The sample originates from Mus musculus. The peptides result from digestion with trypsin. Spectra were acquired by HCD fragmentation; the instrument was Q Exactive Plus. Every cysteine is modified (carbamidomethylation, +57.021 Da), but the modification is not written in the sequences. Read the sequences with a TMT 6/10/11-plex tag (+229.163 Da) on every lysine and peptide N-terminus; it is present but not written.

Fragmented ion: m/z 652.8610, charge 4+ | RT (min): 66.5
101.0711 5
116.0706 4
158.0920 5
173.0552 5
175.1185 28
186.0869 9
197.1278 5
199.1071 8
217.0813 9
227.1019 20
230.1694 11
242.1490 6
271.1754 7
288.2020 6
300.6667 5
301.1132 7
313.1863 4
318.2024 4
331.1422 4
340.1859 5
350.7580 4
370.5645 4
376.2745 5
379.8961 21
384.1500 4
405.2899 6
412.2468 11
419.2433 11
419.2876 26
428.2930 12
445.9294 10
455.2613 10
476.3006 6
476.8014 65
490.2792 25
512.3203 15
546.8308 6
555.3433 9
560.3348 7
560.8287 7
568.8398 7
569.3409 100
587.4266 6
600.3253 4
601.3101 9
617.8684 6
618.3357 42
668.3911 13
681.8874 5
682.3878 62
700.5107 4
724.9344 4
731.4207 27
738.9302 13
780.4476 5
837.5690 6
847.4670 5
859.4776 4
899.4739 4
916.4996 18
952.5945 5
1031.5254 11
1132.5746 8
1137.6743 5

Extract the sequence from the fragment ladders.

Neutral precursor mass: 2607.415 Da, from m/z 652.8610 at charge 4+.

y ladder, starting at 19.018 for water plus a proton, read from the C-terminus:
y1 175.1185: +156.1007 = R
y2 288.2020: +113.0835 = L/I
y3 419.2433: +131.0413 = M
y4 490.2792: +71.0359 = A
y5 618.3357: +128.0565 = Q
y6 731.4207: +113.0850 = L/I
y7 859.4776: +128.0569 = Q
y8 916.4996: +57.0220 = G
y9 1031.5254: +115.0258 = D
y10 1132.5746: +101.0492 = T
Intact peptide (MH+) less the final y ion: 1475.85 = a stretch that the mass alone does not identify

b-ion ladder, read starting at the N-terminus, from a single proton (1.007):
b1 587.4266: +586.4193 = K(+229.16) with the terminal +229.16
b2 700.5107: +113.0841 = L/I
b3 837.5690: +137.0583 = H
b4 952.5945: +115.0255 = maybe D
b6 1137.6743: +185.0798 = perhaps A + N, or G + Q (order unknown)

Across the two ladders, b 1137.6743 to the complement of y 1132.5746: 339.18 = a stretch that the mass alone does not identify

Putting the steps together: KLH[115.0255 Da][185.0798 Da][339.18 Da]TDGQLQAMLR. This is not a full sequence. Read L as L or I.

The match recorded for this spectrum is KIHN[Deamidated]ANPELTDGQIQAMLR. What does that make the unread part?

115.0255 Da is N[Deamidated], whose residues add up to 115.027.
185.0798 Da is AN, whose residues add up to 185.080.
339.18 Da is PEL, whose residues add up to 339.179.
Calculated mass 2607.421 Da; observed 2607.415 Da.

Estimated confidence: 99%
Peak annotations: 569.3409 -> b6^2, 476.8014 -> b4^2, 682.3878 -> b8^2, 618.3357 -> y5, 175.1185 -> y1, 731.4207 -> y6, 419.2876 -> b3^2, 490.2792 -> y4, 379.8961 -> b6^3, 227.1019 -> int PE, 916.4996 -> y8, 512.3203 -> b5^2, 738.9302 -> b9^2, 1031.5254 -> y9, 419.2433 -> y3, 230.1694 -> whole tag, 412.2468 -> b7^3, 455.2613 -> b8^3, 217.0813 -> int TD, 186.0869 -> int AN, 601.3101 -> y5-NH3, 1132.5746 -> y10, 199.1071 -> int PE-CO, 560.8287 -> b6-NH3^2, 560.3348 -> b6-H2O^2, 301.1132 -> int N[Deamidated]AN, 271.1754 -> y2-NH3, 288.2020 -> y2, 837.5690 -> b3, 587.4266 -> b1, 617.8684 -> b7^2, 242.1490 -> int QI, 101.0711 -> imm. Q, 1137.6743 -> b6, 340.1859 -> int PEL, 952.5945 -> b4, 173.0552 -> int DG, 780.4476 -> b10-H2O^2, 158.0920 -> y1-NH3, 859.4776 -> y7, 700.5107 -> b2, 313.1863 -> int IQA, 331.1422 -> int QAM, 350.7580 -> b2^2, 899.4739 -> y8-NH3, 318.2024 -> b4^3